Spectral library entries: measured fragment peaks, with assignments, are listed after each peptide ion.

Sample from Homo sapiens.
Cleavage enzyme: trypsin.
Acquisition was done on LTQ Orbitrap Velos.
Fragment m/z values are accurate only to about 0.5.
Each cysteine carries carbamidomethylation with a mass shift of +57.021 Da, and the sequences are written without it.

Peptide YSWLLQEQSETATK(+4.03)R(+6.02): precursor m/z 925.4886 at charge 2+
1. 369.1	7
2. 387.1	7
3. 414.2	9 y3
4. 419.1	25 b3-H2O
5. 420.1	7 b3-H2O isotope
6. 437.1	14 b3
7. 482.3	11
8. 485.3	10 y4
9. 505.3	7
10. 522.3	10 a4
11. 532.2	11 b4-H2O
12. 550.2	9 b4
13. 585.4	9
14. 586.4	32 y5
15. 587.3	8 y5 isotope
16. 635.3	9 a5
17. 645.3	13 b5-H2O
18. 650.7	19
19. 651.3	11
20. 663.3	10 b5
21. 707.5	34 y12++
22. 715.4	19 y6
23. 739.2	7
24. 773.4	8 b6-H2O
25. 791.5	16 b6 or y13-H2O++
26. 792.4	10
27. 800.5	72 y13++
28. 801.4	19
29. 802.4	41 y7
30. 803.4	17 y7 isotope
31. 843.8	13
32. 844.5	14
33. 903.5	16 b7-NH3
34. 907.5	53
35. 908.4	52
36. 909.4	10
37. 912.5	18 y8-H2O
38. 913.4	18
39. 916.3	44 parent-H2O++
40. 917.0	29
41. 980.6	6
42. 1041.5	14 y9-H2O
43. 1042.5	7
44. 1058.5	9
45. 1059.5	74 y9
46. 1060.5	33 y9 isotope
47. 1061.5	8
48. 1080.7	7
49. 1169.4	18
50. 1170.5	25 y10-NH3
51. 1171.6	14 y10-NH3 isotope
52. 1186.5	14
53. 1187.5	100 y10
54. 1188.5	49 y10 isotope
55. 1189.5	11
56. 1252.2	6
57. 1265.5	6
58. 1283.6	10 y11-NH3
59. 1299.6	7
60. 1300.6	70 y11
61. 1301.6	43 y11 isotope
62. 1302.5	11
63. 1413.7	14 y12
64. 1414.6	10 y12 isotope
Probability correct: 99%

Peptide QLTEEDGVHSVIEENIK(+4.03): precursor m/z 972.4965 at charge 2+
1. 507.2	6 y4
2. 584.2	4 b5-NH3
3. 614.6	8 y11++
4. 615.3	6
5. 632.3	7
6. 636.3	12 y5
7. 637.3	4 y5 isotope
8. 672.4	7 y12++
9. 698.2	9 b6-H2O
10. 699.2	5
11. 716.1	4 b6
12. 736.9	9 y13++
13. 749.3	14 y6
14. 750.3	6 y6 isotope
15. 756.3	6 b7-NH3
16. 792.5	4
17. 801.5	5 y14++
18. 832.0	6
19. 840.4	7
20. 852.0	17 y15++
21. 857.3	6
22. 874.4	7
23. 888.6	14
24. 935.4	20 y8
25. 936.4	12 y8 isotope
26. 954.6	83
27. 955.4	90
28. 956.3	17
29. 963.6	100 parent-H2O++
30. 964.4	25
31. 992.3	9 b9-NH3
32. 1009.4	4 b9
33. 1070.4	5
34. 1071.4	4
35. 1072.4	28 y9
36. 1073.4	17 y9 isotope
37. 1079.4	5 b10-NH3
38. 1086.4	6
39. 1087.4	8
40. 1088.4	3
41. 1159.4	4
42. 1160.3	5
43. 1178.3	7 b11-NH3
44. 1179.4	4 b11-NH3 isotope
45. 1216.0	6
46. 1216.8	4
47. 1228.5	26 y11
48. 1229.5	15 y11 isotope
49. 1230.5	3
50. 1233.5	3
51. 1234.4	6
52. 1291.4	12 b12-NH3
53. 1292.4	8 b12-NH3 isotope
54. 1343.5	7 y12
55. 1344.5	6 y12 isotope
56. 1362.6	3
57. 1420.5	7 b13-NH3
58. 1421.5	6 b13-NH3 isotope
59. 1472.6	4 y13
60. 1549.5	5 b14-NH3
61. 1550.5	4 b14-NH3 isotope
62. 1663.5	5
63. 1776.5	4
64. 1777.6	5
Probability correct: 99%

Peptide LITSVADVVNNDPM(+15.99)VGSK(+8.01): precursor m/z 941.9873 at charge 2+
1. 299.2	10 y3
2. 398.3	8 y4
3. 496.3	9 b5-H2O
4. 514.4	6 b5
5. 567.3	10 b6-H2O
6. 578.3	9
7. 642.3	68 y6
8. 643.3	13 y6 isotope
9. 668.5	6
10. 700.3	10 b7
11. 757.3	31 y7
12. 758.3	10 y7 isotope
13. 763.4	9
14. 767.5	8
15. 781.5	29 b8-H2O
16. 782.4	11 b8-H2O isotope
17. 799.4	21 b8
18. 820.1	11 y16-H2O++
19. 821.1	9
20. 822.0	12
21. 829.1	20 y16++
22. 871.3	36 y8
23. 880.5	33 b9-H2O
24. 893.1	17
25. 898.6	23 b9
26. 910.6	15
27. 915.7	16
28. 924.3	53
29. 925.0	27
30. 968.5	10 y9-NH3
31. 985.4	100 y9
32. 986.4	43 y9 isotope
33. 1012.5	11 b10
34. 1067.5	12 y10-NH3
35. 1084.5	88 y10
36. 1085.5	39 y10 isotope
37. 1108.5	6 b11-H2O
38. 1109.6	10 b11-NH3
39. 1126.6	21 b11
40. 1127.6	10 b11 isotope
41. 1166.7	6 y11-NH3
42. 1183.6	20 y11
43. 1184.6	11 y11 isotope
44. 1189.8	7
45. 1224.6	10 b12-NH3
46. 1225.7	6 b12-NH3 isotope
47. 1241.6	39 b12
48. 1242.6	22 b12 isotope
49. 1281.7	7
50. 1298.6	35 y12
51. 1299.6	20 y12 isotope
52. 1352.6	7 y13-NH3
53. 1369.6	43 y13
54. 1370.6	28 y13 isotope
55. 1437.7	10
56. 1485.7	10 b14
57. 1486.8	8 b14 isotope
58. 1567.8	11 b15-NH3
59. 1568.8	7 b15-NH3 isotope
60. 1584.8	32 b15
61. 1585.8	31 b15 isotope
62. 1642.8	7
63. 1728.9	7 b17
64. 1729.9	8 b17 isotope
Probability correct: 98%